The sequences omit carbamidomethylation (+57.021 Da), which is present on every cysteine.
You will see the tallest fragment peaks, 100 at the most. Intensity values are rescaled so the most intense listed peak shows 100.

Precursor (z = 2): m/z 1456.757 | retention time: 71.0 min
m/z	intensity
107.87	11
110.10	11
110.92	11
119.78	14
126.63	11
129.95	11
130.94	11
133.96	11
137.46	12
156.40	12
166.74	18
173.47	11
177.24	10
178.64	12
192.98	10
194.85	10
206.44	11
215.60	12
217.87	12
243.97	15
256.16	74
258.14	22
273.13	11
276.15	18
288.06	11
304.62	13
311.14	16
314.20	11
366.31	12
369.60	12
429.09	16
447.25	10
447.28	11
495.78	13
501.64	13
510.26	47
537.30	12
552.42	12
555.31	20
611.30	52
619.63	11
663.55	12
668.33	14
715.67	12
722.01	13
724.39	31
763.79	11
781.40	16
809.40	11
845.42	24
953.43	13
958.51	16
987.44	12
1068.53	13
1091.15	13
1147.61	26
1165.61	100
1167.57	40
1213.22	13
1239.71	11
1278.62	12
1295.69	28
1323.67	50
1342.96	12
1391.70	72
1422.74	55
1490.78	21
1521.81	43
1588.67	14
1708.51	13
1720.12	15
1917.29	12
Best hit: [Carbamyl]-AALVGGTTMIIDHVVPEPGSSLLTSFEK, 0.90
Mods: carbamylation on the N-terminus
Elemental formula: C129H210N32O42S
Share of listed intensity explained: 43%
Backbone bonds with an ion: 10 of 27
Protein match: Dihydropyrimidinase-related protein 1 (CRMP1, Q14194)
Location: 95-122
Organism: Homo sapiens
Peak annotations: 258.14 y2-H2O, 276.15 y2, 510.26 y4, 555.31 int PGSSLL, 611.30 y5, 724.39 y6, 845.42 b9, 958.51 b10, 1147.61 y11-H2O, 1165.61 y11, 1323.67 b13, 1391.70 y13, 1422.74 b14, 1490.78 y14, 1521.81 b15

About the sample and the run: The material is from Homo sapiens. Recorded for this sample: clinical group: histologically normal; time: fetal; material: brain; extract: SDS-PAGE gel protein fractionation; method: gel fractionation, LTQ Orbitrap Velos; fraction: 12. Enzyme used for proteolysis: trypsin. The peptide ions were fragmented by HCD.